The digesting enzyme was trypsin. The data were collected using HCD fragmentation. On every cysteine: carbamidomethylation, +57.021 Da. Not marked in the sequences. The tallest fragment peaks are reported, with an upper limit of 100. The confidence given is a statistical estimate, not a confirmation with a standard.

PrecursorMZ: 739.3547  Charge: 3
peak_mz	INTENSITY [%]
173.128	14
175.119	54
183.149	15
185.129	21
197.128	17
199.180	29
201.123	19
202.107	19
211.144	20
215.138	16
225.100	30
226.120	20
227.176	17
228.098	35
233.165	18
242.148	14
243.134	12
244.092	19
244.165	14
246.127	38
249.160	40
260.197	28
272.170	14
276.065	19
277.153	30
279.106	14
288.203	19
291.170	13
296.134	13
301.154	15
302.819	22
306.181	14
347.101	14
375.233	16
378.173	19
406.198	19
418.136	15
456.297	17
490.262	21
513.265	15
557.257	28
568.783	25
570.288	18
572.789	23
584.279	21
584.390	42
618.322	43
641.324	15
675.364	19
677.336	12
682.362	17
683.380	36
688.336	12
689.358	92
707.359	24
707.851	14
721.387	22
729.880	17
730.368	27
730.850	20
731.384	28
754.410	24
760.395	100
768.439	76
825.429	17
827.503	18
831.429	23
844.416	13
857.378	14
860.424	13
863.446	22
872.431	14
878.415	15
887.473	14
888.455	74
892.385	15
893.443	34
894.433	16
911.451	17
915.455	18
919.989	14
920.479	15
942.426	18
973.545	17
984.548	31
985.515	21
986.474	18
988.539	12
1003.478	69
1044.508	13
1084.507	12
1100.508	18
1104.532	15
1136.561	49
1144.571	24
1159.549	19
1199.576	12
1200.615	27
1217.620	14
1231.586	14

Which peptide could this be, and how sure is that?
1. LAAEGAAVAACDLDGAAAQDTVR	90%

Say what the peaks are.
175.119: y1+ | 185.129: b2+ | 242.148: internal-AAV | 244.092: internal-DGA | 301.154: y5-NH3++ | 347.101: internal-ACD | 375.233: y3+ | 418.136: internal-AACD | 490.262: y4+ | 513.265: b6+ | 618.322: y5+ | 683.380: b8+ | 689.358: y6+ | 754.410: b9+ | 760.395: y7+ | 831.429: y8+ | 888.455: y9+ | 1003.478: y10+ | 1100.508: b12+ | 1231.586: y12+
Likely also present: YLEMLKDPNIIK, 2+, precursor 738.91. Ions: 260.197: y2+ | 277.153: b2+ | 406.198: b3+ | 827.503: y7+ | 893.443: b7+ | 1217.620: b10+